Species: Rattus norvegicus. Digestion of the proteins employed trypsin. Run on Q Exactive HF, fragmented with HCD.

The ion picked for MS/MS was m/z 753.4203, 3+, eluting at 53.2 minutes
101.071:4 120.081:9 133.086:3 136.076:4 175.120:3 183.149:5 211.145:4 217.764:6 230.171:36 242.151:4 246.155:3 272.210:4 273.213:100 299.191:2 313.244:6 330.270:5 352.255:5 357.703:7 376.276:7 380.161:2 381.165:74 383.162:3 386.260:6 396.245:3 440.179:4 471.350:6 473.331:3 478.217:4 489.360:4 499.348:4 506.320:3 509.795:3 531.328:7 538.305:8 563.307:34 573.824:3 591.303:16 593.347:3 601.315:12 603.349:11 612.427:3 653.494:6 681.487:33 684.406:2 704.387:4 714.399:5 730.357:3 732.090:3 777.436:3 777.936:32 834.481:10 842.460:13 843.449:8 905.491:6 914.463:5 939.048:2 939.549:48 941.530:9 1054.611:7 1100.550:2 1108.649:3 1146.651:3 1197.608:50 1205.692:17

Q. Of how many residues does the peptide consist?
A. It has 15 residues.

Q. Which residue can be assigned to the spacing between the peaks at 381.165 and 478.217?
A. Observed difference: 97.052. Matching residue: proline (P). Residue mass: 97.053.

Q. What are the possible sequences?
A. [TMT6plex]-C[Trioxidation]PLLK[TMT6plex]PWALTFSYGR [90%]

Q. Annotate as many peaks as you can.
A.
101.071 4 none
120.081 9 Imm-F
133.086 3 none
136.076 4 Imm-Y
175.120 3 y_1
183.149 5 internal PL-CO
211.145 4 internal PL
217.764 6 none
230.171 36 whole tag
242.151 4 none
246.155 3 none
272.210 4 none
273.213 100 none
299.191 2 none
313.244 6 none
330.270 5 none
352.255 5 none
357.703 7 none
376.276 7 none
380.161 2 none
381.165 74 b_1
383.162 3 none
386.260 6 none
396.245 3 none
440.179 4 none
471.350 6 internal LK[TMT6plex]
473.331 3 none
478.217 4 b_2
489.360 4 none
499.348 4 none
506.320 3 none
509.795 3 none
531.328 7 b_5++
538.305 8 none
563.307 34 a_3
573.824 3 none
591.303 16 b_3
593.347 3 none
601.315 12 none
603.349 11 none
612.427 3 none
653.494 6 none
681.487 33 internal PLLK[TMT6plex]
684.406 2 none
704.387 4 b_4
714.399 5 none
730.357 3 y_6
732.090 3 none
777.436 3 none
777.936 32 y_11++
834.481 10 y_12++
842.460 13 none
843.449 8 none
905.491 6 none
914.463 5 none
939.048 2 none
939.549 48 y_14++
941.530 9 none
1054.611 7 none
1100.550 2 y_9
1108.649 3 none
1146.651 3 none
1197.608 50 y_10
1205.692 17 none

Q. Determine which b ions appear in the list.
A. b1, b2, b3, b4 and b5.

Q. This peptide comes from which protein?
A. Fructose-bisphosphate aldolase A (Aldoa, P05065), residues 290 to 304; number of other genes with the same peptide: 1.

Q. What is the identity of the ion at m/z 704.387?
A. m/z: 704.387 | Ion: b_4 | Description: the first 4 residues (CPLL), charge 1+

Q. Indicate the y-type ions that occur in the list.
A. y1, y6, y9, y10, y11, y12 and y14.